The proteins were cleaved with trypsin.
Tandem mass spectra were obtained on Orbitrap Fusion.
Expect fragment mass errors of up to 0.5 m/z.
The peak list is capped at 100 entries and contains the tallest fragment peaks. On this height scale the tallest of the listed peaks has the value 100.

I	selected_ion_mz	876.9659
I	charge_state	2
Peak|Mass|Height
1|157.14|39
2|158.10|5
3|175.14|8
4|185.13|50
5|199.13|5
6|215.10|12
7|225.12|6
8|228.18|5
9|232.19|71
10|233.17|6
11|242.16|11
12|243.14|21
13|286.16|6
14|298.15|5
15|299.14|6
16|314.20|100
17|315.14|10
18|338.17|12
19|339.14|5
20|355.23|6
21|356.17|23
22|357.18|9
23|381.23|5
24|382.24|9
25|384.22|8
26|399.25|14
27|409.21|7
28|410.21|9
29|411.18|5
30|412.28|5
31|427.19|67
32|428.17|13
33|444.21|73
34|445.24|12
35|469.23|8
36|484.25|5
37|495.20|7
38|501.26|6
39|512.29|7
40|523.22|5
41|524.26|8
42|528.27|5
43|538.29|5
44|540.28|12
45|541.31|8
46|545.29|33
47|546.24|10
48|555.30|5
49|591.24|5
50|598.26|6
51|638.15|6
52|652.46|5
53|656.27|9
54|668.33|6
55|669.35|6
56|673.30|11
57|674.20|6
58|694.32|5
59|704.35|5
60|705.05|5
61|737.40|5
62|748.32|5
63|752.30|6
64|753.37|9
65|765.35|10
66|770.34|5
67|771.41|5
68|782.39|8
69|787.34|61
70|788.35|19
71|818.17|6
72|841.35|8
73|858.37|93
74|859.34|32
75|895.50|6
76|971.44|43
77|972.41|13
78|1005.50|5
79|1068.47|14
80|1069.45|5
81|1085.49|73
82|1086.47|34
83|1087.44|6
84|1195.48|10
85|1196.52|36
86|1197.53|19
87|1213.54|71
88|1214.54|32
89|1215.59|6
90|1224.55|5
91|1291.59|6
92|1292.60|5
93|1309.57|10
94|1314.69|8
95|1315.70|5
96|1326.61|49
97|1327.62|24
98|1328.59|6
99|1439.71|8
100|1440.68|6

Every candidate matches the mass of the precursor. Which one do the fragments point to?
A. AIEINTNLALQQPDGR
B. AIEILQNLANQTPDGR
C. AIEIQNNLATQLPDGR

Answer: B, AIEILQNLANQTPDGR. Matched b and y fragment ions: 11 for A, 21 for B and 14 for C.

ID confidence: 99%
Fragment matches: 175.14 [y1] | 232.19 [y2] | 444.21 [y4] | 545.29 [y5] | 673.30 [y6] | 787.34 [y7] | 858.37 [y8] | 971.44 [y9] | 1085.49 [y10] | 1213.54 [y11] | 1326.61 [y12] | 1439.71 [y13] | 185.13 [b2] | 314.20 [b3] | 427.19 [b4] | 540.28 [b5] | 668.33 [b6] | 782.39 [b7] | 895.50 [b8] | 215.10 [y2-NH3] | 528.27 [y5-NH3] | 656.27 [y6-NH3] | 770.34 [y7-NH3] | 1068.47 [y10-NH3] | 1195.48 [y11-H2O] | 1196.52 [y11-NH3] | 409.21 [b4-H2O] | 410.21 [b4-NH3] | 765.35 [b7-NH3] | 1291.59 [b12-H2O] | 157.14 [a2] | 286.16 [a3] | 399.25 [a4] | 512.29 [a5] | 841.35 [y8-NH3 or y15(2+)] | 1309.57 [y12-NH3 or b12] | 428.17 [b4 isotope] | 445.24 [y4 isotope] | 546.24 [y5 isotope] | 674.20 [y6 isotope] | 788.35 [y7 isotope] | 859.34 [y8 isotope] | 972.41 [y9 isotope] | 1069.45 [y10-NH3 isotope] | 1086.47 [y10 isotope] | 1197.53 [y11-NH3 isotope] | 1214.54 [y11 isotope] | 1327.62 [y12 isotope] | 1440.68 [y13 isotope]